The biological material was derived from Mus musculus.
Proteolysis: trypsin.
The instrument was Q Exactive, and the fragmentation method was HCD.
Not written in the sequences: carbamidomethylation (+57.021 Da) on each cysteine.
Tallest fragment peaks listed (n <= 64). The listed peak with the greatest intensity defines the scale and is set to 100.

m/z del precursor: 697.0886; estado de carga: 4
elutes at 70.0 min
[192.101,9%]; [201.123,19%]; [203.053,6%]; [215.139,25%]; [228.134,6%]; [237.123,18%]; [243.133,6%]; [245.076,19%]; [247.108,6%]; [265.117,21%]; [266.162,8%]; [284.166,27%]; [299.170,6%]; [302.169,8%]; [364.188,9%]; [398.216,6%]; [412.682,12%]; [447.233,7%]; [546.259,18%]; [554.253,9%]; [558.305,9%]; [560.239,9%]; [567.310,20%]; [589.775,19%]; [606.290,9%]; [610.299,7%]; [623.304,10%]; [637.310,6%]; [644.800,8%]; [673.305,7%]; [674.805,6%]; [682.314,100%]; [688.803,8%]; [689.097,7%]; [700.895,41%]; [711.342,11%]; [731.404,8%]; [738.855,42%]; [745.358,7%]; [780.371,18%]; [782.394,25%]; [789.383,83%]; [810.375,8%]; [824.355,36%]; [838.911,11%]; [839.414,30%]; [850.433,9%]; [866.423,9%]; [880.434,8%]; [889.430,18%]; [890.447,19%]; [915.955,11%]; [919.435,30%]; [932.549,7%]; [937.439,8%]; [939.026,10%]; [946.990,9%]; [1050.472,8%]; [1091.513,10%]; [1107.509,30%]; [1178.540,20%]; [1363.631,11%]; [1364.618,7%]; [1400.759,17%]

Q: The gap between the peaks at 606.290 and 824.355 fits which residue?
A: A difference of 218.065 is observed; it matches tryptophan (W) with dioxidation, residue mass 218.069.

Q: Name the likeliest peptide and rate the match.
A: YTLNNW[Dioxidation]LATVTLGQAGMHATYYHK
Match confidence: fairly high, 90%

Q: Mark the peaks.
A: {"201.12": "int TV", "215.14": "int TL", "228.13": "int LN", "237.12": "a2", "247.11": "b2-H2O", "265.12": "b2", "266.16": "y2-H2O", "284.17": "y2", "299.17": "int LGQ", "302.17": "int TVT", "447.23": "y3", "554.25": "y9 2+", "589.78": "y10 2+", "606.29": "b5", "610.30": "y4", "644.80": "y11-H2O 2+", "673.31": "y12-H2O 2+", "682.31": "y12 2+", "711.34": "y5", "738.86": "y13 2+", "780.37": "y14-H2O 2+", "782.39": "y6", "789.38": "y14 2+", "824.36": "b6", "838.91": "y15 2+", "880.43": "b23 3+", "889.43": "y16 2+", "915.96": "y17-H2O 2+", "919.44": "y7", "937.44": "b7", "1050.47": "y8", "1091.51": "b9-H2O", "1107.51": "y9", "1178.54": "y10", "1363.63": "y12"}

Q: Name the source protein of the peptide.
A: Mitochondrial import receptor subunit TOM40 homolog (Tomm40, Q9QYA2), residues 254 to 277.

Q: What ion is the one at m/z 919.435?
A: The peak at m/z 919.435 belongs to y7, i.e. the last 7 residues (HATYYHK), charge 1+.

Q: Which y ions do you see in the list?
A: y2, y3, y4, y5, y6, y7, y8, y9, y10, y12, y13, y14, y15 and y16.

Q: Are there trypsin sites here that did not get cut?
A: The peptide contains none.